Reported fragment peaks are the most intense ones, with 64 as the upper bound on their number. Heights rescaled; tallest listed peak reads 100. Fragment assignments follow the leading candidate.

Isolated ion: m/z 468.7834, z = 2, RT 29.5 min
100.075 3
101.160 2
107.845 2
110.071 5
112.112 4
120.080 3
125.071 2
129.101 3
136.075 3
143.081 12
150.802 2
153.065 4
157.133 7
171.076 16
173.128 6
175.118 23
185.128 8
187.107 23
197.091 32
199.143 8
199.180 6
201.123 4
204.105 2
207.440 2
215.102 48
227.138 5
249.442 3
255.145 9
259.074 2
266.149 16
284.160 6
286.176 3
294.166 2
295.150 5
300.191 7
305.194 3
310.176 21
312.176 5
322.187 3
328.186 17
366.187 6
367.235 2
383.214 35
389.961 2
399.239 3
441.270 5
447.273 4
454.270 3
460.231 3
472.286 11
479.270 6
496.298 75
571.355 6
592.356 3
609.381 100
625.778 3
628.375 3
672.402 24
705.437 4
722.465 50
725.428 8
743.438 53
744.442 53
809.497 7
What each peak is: 175.12 y1, 312.18 y2, 383.21 y3, 496.30 y4, 609.38 y5, 305.19 y5²⁺, 722.47 y6, 809.50 y7, 215.10 b2, 328.19 b3, 441.27 b4, 294.17 y2-H2O, 295.15 y2-NH3, 366.19 y3-NH3, 479.27 y4-NH3, 592.36 y5-NH3, 705.44 y6-NH3, 197.09 b2-H2O, 310.18 b3-H2O, 744.44 b7-H2O, 100.08 a1, 187.11 a2, 300.19 a3, 157.13 int IA-CO, 173.13 int SI-CO, 185.13 int IA, 201.12 int SI, 322.19 int IAH, 110.07 H immonium
Rank 1: [+26.0157]-TSIIIAHR (fairly high, 90%)
Calculated mass: 935.5553 Da
Matched intensity: 70%
Bond coverage: 7 of 7
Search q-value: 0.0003
Neutral mass: 935.552 Da

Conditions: Sample: Flavobacterium johnsoniae UW101. Recorded for this sample: strain: UW101; extract: SDS-PAGE gel bands, trypsin digest. The digestion used trypsin. Measurements were performed with Orbitrap Fusion Lumos as the instrument.